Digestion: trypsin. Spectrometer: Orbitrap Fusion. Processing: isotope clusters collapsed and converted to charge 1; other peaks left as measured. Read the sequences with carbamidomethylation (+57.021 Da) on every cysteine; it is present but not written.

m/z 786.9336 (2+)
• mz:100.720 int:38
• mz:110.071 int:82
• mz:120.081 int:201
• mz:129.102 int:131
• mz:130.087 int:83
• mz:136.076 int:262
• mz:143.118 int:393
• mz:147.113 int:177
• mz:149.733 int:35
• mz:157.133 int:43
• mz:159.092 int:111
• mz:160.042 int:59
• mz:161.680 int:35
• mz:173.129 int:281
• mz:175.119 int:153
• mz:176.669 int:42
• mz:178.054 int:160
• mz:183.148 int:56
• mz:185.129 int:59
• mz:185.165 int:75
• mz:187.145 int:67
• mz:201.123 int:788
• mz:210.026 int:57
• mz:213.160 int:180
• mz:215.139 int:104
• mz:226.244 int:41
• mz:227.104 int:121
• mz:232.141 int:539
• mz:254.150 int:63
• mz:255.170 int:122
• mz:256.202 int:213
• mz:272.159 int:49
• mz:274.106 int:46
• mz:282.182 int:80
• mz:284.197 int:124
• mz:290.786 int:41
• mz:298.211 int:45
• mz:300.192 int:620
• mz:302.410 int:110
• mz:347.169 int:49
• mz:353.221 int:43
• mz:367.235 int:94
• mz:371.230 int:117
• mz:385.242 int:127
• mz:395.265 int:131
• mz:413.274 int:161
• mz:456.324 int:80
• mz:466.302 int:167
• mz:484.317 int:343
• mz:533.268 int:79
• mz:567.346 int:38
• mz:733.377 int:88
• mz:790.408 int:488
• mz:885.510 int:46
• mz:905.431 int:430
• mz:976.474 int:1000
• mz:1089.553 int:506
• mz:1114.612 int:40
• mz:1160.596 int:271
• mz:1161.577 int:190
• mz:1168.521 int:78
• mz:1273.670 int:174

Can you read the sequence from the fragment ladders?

From precursor m/z 786.9336 and charge 2+, the neutral mass comes to 1571.853 Da.

In the y series, reading runs from the C-terminus and begins at water plus a proton (19.018):
y1 175.119: +156.101 = R
y2 232.141: +57.022 = G
y3 347.169: +115.028 = D
y? 533.268: +186.099 = maybe W, or S + V; order not shown
y? 733.377: +200.109 = maybe L/I + S, or T + V; order not shown
y? 790.408: +57.031 = G
y? 905.431: +115.023 = D
y? 976.474: +71.043 = A
y? 1089.553: +113.079 = L/I
y? 1160.596: +71.043 = A
y? 1273.670: +113.074 = L/I
Step from the final y ion to the whole peptide (MH+): 299.19 = residues left unassigned

With a proton (1.007) as the starting point, the b ladder from the N-terminus reads:
b2 201.123: +200.116 = maybe L/I + S, or T + V; order not shown
b3 300.192: +99.069 = V
b4 413.274: +113.082 = L/I
b5 484.317: +71.043 = A

The steps fix <200.116>VLALADG<200.109><186.099>DGR, where a mass stands for residues that they leave open. Read L as L or I.

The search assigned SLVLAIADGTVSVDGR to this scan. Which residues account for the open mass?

SL accounts for the 200.116 gap (calc. 200.116).
TV accounts for the 200.109 gap (calc. 200.116).
SV accounts for the 186.099 gap (calc. 186.100).
Whole peptide: calculated 1571.852 Da, measured 1571.853.

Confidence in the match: 0.99
Fragment ions: y1 +R = 175.119, y2 +G = 232.141, y3 +D = 347.169, y5 +SV = 533.268, y7 +TV = 733.377, y8 +G = 790.408, y9 +D = 905.431, y10 +A = 976.474, y11 +I = 1089.553, y12 +A = 1160.596, y13 +L = 1273.670, b2 +SL = 201.123, b3 +V = 300.192, b4 +L = 413.274, b5 +A = 484.317, b3-18 = 282.182, b4-18 = 395.265, b5-18 = 466.302, a2 = 173.129, int LA-28 = 157.133, int LA = 185.129, int LV-28 = 185.165, int LV = 213.160, int DGT = 274.106, int VLA = 284.197, int LAI = 298.211